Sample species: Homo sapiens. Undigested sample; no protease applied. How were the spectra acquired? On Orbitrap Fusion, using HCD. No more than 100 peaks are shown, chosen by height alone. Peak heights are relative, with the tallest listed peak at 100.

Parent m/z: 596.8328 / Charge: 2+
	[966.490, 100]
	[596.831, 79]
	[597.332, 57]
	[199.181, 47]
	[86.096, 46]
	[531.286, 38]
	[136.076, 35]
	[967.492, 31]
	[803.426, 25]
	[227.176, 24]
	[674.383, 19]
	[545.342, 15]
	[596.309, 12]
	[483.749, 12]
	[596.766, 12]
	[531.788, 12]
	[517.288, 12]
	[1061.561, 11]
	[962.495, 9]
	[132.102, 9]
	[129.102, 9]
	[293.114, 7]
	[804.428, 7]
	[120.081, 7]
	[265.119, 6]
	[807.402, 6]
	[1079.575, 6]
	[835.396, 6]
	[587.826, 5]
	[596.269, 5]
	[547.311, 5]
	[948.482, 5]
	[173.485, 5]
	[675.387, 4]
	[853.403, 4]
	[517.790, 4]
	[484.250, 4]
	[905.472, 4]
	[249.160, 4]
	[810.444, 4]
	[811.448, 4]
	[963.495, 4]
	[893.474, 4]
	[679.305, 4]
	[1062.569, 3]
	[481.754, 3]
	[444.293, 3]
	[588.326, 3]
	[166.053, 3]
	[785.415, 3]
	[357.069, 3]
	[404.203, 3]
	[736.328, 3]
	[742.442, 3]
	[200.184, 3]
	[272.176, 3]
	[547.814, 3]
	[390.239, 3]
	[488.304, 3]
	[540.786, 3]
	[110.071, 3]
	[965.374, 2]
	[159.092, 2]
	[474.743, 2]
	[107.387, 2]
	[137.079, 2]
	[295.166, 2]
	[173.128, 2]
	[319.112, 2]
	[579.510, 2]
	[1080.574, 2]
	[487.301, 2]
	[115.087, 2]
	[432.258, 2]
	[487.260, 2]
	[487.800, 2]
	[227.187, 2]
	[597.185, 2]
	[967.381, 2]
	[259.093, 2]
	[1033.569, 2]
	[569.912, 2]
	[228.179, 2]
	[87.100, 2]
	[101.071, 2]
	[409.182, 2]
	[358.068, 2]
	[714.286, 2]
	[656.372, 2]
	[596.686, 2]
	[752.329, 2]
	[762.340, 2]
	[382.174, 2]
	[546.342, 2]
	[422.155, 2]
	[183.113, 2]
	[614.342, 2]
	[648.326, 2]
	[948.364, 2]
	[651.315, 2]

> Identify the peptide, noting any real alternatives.
  LIYEETRGVL - high

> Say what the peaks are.
86.096 (L/I immonium), 87.100 (L/I immonium isotope), 132.102 (y1), 136.076 (Y immonium), 137.079 (Y immonium isotope), 199.181 (a2), 200.184 (a2 isotope), 227.176 (b2), 228.179 (b2 isotope), 259.093 (int(EE)), 265.119 (int(YE-CO)), 293.114 (int(YE)), 390.239 (b3), 422.155 (int(YEE)), 444.293 (y4), 474.743 (y8-H2O++), 481.754 (b8++), 483.749 (y8++), 484.250 (y8++ isotope), 531.286 (b9++), 531.788 (b9++ isotope), 545.342 (y5), 546.342 (y5 isotope), 587.826 (precursor-H2O++), 588.326 (precursor-H2O++ isotope), 596.831 (precursor++), 597.332 (precursor++ isotope), 648.326 (b5), 656.372 (y6-H2O), 674.383 (y6), 675.387 (y6 isotope), 785.415 (y7-H2O), 803.426 (y7), 804.428 (y7 isotope), 905.472 (b7), 948.482 (y8-H2O), 962.495 (b8), 963.495 (b8 isotope), 966.490 (y8), 967.492 (y8 isotope), 1033.569 (a9), 1061.561 (b9), 1062.569 (b9 isotope), 1079.575 (y9), 1080.574 (y9 isotope)

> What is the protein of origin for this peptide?
Histone H4 (H4C1, P62805), residues 50 to 59.

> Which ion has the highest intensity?
The ion observed at m/z 966.490 is y8. It represents the last 8 residues (YEETRGVL), charge 1+.

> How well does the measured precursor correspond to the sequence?
From the calculated m/z, 596.8322, an error of +0.9 ppm follows.

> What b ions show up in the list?
b2, b3, b5, b7, b8 and b9.